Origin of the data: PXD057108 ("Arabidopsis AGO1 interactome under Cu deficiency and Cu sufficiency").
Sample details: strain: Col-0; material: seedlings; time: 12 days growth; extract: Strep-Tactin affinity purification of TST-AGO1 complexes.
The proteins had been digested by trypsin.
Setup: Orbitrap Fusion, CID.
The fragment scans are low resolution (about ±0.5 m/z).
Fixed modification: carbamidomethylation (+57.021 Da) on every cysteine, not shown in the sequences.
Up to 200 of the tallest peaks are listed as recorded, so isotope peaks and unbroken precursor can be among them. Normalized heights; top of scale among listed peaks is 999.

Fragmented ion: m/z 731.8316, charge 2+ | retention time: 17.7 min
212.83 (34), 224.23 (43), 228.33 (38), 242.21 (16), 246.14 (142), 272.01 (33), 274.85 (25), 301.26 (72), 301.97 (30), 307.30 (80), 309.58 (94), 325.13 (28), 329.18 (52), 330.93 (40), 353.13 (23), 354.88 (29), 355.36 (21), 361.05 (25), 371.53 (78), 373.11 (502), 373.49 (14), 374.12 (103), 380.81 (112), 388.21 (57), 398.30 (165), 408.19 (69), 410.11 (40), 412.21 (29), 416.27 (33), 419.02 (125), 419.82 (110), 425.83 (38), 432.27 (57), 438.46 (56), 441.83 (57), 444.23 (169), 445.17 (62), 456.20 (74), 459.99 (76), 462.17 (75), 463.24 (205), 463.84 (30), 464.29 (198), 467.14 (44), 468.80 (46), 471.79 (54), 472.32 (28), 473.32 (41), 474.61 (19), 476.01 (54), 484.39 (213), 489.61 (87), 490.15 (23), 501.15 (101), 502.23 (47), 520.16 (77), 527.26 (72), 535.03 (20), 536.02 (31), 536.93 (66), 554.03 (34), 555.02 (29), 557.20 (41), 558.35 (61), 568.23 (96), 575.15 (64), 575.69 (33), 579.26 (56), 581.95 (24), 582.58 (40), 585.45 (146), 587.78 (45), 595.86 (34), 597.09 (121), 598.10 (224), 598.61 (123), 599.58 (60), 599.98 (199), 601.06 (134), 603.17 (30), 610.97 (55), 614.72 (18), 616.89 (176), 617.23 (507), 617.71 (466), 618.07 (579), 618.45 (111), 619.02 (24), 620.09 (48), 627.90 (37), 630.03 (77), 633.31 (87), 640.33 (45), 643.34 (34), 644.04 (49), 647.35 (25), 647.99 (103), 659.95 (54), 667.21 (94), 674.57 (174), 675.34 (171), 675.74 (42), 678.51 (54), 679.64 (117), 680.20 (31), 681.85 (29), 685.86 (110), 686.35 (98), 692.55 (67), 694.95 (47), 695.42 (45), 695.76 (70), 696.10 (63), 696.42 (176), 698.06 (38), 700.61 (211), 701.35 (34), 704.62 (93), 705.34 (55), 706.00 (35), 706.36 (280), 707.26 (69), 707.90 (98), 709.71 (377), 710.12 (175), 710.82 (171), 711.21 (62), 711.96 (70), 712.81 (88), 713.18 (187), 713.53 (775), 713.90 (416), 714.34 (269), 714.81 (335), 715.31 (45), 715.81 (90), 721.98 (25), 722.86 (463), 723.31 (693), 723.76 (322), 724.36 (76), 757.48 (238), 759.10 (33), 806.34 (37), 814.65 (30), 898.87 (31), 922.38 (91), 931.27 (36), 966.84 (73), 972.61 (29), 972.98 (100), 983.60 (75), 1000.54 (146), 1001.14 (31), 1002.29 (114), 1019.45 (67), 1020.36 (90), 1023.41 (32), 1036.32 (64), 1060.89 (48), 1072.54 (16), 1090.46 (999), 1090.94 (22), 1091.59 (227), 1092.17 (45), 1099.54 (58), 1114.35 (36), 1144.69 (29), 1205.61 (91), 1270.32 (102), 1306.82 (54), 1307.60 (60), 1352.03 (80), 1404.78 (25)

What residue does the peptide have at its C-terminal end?
Arginine, R.

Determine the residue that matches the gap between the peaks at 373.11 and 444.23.
The gap is 71.12, which matches alanine (A), residue mass 71.04.

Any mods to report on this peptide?
Negative.

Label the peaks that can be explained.
  373.11 b3
  388.21 y4-H2O
  416.27 a4
  444.23 b4
  463.24 y5
  706.36 y8
  707.26 y8 iso1
  723.31 precursor-H2O(2+)
  757.48 b7
  922.38 y10
  1000.54 b10
  1019.45 y11
  1072.54 y12-H2O
  1090.46 y12
  1205.61 y13

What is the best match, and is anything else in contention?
{"RTDAPSEGGEGSGSR": "near certain"}

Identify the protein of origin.
Protein argonaute 1 (AGO1, O04379), residues 6 to 20 (not unique: other genes encoding it, 2).